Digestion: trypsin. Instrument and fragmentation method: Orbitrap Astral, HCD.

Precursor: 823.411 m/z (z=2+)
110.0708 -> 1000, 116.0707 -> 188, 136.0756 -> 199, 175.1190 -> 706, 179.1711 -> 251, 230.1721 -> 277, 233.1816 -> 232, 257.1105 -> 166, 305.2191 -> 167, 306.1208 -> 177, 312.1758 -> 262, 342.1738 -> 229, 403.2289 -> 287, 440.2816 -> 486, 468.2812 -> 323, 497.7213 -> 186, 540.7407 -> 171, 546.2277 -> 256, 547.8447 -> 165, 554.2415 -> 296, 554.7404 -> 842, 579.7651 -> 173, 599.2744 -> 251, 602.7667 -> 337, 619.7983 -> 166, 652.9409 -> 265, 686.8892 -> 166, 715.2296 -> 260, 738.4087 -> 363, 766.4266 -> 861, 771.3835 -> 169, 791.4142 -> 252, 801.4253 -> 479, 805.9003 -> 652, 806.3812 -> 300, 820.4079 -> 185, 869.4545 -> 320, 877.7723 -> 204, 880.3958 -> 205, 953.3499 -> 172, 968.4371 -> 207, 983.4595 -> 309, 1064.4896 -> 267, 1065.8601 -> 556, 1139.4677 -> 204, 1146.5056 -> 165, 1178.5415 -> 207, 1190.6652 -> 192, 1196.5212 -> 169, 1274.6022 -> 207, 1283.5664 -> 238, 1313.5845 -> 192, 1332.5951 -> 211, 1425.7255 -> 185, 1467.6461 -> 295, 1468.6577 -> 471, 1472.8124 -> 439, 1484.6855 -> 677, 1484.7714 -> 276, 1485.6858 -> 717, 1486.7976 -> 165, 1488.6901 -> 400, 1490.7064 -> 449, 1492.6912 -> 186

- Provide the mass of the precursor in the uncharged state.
  1644.807 Da; that is (m/z − 1.00728) times 2.

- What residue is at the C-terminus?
  R, that is, arginine.

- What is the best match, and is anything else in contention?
  (tmtpro)-YC(cam)HDNNIIHR
How sure: 98%

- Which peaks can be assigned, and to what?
  immonium H 110.0708
immonium Y 136.0756
y1 175.1190
y2 312.1758
NNI internal 342.1738
a1 440.2816
b1 468.2812
b5++ 497.7213
b6-NH3++ 546.2277
b6++ 554.7404
b7-NH3++ 602.7667
y6 766.4266
b4 880.3958
y9 1178.5415

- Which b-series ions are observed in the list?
  b1, b4, b5 and b6.